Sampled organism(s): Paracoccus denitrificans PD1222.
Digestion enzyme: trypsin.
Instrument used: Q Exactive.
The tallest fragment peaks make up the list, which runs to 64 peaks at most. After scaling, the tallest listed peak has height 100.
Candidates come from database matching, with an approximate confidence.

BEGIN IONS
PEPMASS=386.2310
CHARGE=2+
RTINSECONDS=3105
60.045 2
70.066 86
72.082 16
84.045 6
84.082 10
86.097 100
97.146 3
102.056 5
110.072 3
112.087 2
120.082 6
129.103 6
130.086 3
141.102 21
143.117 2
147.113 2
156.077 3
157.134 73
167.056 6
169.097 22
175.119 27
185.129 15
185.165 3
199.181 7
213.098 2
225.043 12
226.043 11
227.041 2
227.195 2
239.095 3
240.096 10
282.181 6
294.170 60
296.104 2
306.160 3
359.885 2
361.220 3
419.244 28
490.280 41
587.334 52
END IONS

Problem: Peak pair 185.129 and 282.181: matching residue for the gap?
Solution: A difference of 97.052 is observed; it matches proline (P), residue mass 97.053.

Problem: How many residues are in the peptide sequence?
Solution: 7 amino acid residues.

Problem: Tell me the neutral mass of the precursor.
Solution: Mass (neutral) 770.447 Da, computed as (m/z − 1.00728) × 2.

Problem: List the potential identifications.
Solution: ALPALMR - 99%

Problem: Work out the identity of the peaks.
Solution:
86.10 imm(L/I)
70.07 imm(P)
157.13 a2
294.17 y5^2
587.33 y5
490.28 y4
419.24 y3
175.12 y1
169.10 internal PA
141.10 internal PA-28
185.13 b2
282.18 b3
306.16 y2
112.09 imm(R-17)

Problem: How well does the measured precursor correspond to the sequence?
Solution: We calculate m/z 386.2309, so the error is +0.2 ppm.

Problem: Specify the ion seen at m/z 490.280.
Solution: The ion observed at m/z 490.280 is y4. It represents the last 4 residues (ALMR), charge 1+.

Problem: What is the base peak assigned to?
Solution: At m/z 86.097 the ion is imm(L/I), which denotes the immonium ion of leucine or isoleucine.